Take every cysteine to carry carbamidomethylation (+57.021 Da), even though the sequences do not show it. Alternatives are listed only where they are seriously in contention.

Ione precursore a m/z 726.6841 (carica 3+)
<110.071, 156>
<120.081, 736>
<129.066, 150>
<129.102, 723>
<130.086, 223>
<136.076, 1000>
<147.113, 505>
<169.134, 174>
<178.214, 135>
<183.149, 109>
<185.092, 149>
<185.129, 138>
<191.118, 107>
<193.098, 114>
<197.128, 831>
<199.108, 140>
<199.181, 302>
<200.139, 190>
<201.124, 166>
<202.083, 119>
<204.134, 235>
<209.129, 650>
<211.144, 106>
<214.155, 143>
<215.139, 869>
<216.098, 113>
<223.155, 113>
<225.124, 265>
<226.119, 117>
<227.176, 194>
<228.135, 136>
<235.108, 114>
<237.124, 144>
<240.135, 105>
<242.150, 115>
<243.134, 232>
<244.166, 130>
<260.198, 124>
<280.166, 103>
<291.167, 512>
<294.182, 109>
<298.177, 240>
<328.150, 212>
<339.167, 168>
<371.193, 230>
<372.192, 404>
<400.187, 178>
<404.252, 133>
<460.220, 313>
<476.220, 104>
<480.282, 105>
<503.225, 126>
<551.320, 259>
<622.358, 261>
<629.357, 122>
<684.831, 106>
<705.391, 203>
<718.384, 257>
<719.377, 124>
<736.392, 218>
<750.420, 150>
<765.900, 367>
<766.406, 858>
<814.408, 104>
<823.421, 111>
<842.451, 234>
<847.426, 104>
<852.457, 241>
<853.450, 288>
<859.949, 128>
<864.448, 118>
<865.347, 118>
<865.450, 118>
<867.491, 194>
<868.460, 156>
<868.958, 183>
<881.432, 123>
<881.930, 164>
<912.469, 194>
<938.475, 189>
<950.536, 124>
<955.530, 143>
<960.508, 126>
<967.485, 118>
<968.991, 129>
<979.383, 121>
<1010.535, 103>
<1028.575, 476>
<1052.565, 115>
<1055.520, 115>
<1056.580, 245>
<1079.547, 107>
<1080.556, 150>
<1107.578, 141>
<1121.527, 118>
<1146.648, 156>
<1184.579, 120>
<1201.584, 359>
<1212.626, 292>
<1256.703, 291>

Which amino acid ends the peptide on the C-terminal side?
Lysine, symbol K.

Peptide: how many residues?
It contains 20 residues.

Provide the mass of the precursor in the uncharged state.
By the relation M = (m/z − 1.00728) × 3, M is 2177.030 Da.

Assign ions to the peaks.
147.113 is y1; 204.134 is y2; 291.167 is y3; 404.252 is y4; 551.320 is y5; 622.358 is y6; 766.406 is y8; 853.450 is y9; 967.485 is y10; 1201.584 is y12; 228.135 is b2; 129.102 is y1-H2O; 130.086 is y1-NH3; 200.139 is a2; 216.098 is int GSA; 120.081 is F immonium

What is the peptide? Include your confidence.
INS(+79.97)PIMIQFSNSGSAFISGK
Confidence: very likely
Runners-up: INSPIMIQFS(+79.97)NSGSAFISGK [long shot]
Positional isomers that this scan does not fully resolve.